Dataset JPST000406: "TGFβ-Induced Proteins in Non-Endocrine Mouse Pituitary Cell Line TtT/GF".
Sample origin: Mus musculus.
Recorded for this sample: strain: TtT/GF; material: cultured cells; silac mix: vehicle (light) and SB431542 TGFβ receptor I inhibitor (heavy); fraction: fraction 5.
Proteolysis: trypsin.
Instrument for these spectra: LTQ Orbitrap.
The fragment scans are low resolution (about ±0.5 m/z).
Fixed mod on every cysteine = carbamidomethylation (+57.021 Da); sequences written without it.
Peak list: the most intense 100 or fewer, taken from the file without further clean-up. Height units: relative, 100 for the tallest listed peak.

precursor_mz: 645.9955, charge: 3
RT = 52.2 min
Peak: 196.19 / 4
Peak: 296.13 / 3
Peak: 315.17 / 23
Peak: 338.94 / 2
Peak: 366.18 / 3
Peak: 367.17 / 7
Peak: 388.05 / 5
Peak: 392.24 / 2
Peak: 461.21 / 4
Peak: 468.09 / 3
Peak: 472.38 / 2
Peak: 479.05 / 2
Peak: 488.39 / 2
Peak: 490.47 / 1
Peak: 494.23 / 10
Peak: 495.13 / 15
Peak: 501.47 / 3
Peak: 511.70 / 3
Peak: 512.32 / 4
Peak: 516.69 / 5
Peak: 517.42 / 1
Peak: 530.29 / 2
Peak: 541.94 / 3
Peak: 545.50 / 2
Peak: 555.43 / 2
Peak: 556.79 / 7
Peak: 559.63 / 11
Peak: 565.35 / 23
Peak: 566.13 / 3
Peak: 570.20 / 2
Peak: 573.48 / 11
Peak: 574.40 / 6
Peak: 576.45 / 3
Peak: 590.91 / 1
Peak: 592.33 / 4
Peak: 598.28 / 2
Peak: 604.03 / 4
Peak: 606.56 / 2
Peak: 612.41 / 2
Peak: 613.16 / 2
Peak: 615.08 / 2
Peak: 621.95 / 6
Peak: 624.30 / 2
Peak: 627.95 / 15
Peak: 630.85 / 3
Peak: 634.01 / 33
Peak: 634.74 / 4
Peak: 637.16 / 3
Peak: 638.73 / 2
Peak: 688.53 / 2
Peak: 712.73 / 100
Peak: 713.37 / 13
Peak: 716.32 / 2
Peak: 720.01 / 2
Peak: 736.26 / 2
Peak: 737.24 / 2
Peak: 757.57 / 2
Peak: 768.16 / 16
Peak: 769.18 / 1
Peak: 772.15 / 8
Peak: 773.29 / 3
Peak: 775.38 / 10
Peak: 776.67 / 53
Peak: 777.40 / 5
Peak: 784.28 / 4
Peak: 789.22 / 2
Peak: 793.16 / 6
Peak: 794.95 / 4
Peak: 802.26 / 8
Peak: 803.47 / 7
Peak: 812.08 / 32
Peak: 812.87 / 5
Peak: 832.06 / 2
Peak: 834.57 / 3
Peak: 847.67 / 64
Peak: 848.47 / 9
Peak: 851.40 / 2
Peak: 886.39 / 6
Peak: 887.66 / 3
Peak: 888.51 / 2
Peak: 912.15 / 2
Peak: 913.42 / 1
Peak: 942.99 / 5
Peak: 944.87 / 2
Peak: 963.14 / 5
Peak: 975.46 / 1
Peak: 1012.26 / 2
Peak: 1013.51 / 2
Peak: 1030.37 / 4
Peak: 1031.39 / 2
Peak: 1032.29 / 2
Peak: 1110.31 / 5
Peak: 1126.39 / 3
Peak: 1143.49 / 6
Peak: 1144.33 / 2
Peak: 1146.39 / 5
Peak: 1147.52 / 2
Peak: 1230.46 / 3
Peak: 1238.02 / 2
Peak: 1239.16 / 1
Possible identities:
1. QLAAQFMNGSLSEEDK[Label:13C(6)]R[Label:13C(6)] [confident]
Modifications: a heavy SILAC label on K16 and a heavy SILAC label on R17
Monoisotopic mass: 1934.9559 Da
Precursor error: +4.5 ppm
Share of listed intensity explained: 46%
Taxon: Mus musculus
Residues whose order the peaks leave open: Q1-L2, F6-G9, S10-L11, S12-D15, K16-R17
Annotated peaks:
m/z 296.13: b3-NH3
m/z 315.17: y2
m/z 366.18: b4-H2O
m/z 367.17: b4-NH3
m/z 488.39: y8^2
m/z 494.23: b5-H2O
m/z 495.13: b5-NH3
m/z 512.32: b5
m/z 559.63: y15-H2O^3 or y4
m/z 712.73: y12^2
m/z 768.16: y13-H2O^2 or y13-NH3^2
m/z 775.38: y6
m/z 776.67: y13^2
m/z 847.67: y15^2